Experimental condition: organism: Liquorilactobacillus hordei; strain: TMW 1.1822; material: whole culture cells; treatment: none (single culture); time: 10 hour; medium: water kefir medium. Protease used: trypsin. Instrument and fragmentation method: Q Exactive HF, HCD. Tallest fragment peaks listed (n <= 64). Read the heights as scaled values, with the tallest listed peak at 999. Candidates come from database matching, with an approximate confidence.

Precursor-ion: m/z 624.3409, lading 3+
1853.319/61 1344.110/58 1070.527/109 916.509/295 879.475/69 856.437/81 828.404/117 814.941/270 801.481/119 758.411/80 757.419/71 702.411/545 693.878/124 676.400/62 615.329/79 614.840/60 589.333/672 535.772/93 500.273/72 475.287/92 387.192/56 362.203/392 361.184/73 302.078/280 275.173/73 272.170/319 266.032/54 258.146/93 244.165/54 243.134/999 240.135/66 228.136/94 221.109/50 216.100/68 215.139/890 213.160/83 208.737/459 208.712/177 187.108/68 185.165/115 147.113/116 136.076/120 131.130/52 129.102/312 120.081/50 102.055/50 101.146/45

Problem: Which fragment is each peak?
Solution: 147.113 is y1, 275.173 is y2, 362.203 is y3, 475.287 is y4, 589.333 is y5, 702.411 is y6, 801.481 is y7, 916.509 is y8, 693.878 is y12 2+, 758.411 is y13 2+, 814.941 is y14 2+, 879.475 is y15 2+, 243.134 is b2, 856.437 is b7, 1070.527 is b9, 535.772 is b9 2+, 129.102 is y1-H2O, 258.146 is y2-NH3, 215.139 is a2, 185.165 is int. VI-CO, 213.160 is int. VI, 216.100 is int. SQ, 228.136 is int. IN, 500.273 is int. ELEK, 102.055 is imm(E)

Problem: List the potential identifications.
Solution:
- LELEKENVDVINISQK 99%